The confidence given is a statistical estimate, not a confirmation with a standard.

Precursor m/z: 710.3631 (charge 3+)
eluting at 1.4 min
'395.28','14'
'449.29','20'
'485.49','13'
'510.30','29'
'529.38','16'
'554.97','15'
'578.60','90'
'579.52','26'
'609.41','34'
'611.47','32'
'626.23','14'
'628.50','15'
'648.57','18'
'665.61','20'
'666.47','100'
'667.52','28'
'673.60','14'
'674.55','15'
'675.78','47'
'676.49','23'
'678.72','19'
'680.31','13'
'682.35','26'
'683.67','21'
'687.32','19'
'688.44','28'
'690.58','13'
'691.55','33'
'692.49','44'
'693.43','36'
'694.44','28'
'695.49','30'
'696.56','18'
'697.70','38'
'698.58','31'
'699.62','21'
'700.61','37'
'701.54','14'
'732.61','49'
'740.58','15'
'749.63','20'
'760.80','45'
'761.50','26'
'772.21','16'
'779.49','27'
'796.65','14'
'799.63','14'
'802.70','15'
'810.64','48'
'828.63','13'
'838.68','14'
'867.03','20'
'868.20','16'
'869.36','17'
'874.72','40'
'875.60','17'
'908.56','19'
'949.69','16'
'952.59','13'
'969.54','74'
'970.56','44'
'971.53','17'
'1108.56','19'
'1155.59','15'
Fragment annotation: 395.28 y3 +YGR | 510.30 y4 +D | 609.41 y5 +V | 666.47 y6 +G | 779.49 y7 +L | 908.56 y8 +E | 695.49 y13++ | 867.03 y16++ +QTN | 626.23 b6 | 740.58 b7 +N | 952.59 b9 +PD | 1108.56 b11 +GV | 554.97 b11++ | 611.47 b12++ +L | 675.78 b13++ +E | 732.61 b14++ +L | 760.80 b15++ +G | 810.64 b16++ +V | 949.69 b18++ +DY | 667.52 y6 13C
What it could be:
1) [Acetyl]-LAGLQTNPDGVLELGVDYGR - 80%

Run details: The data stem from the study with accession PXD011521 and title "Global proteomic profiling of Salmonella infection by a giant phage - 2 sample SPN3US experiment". enzyme=trypsin. Measured on LTQ Orbitrap Velos. Fragments were measured at unit resolution, so match them within 0.5 m/z.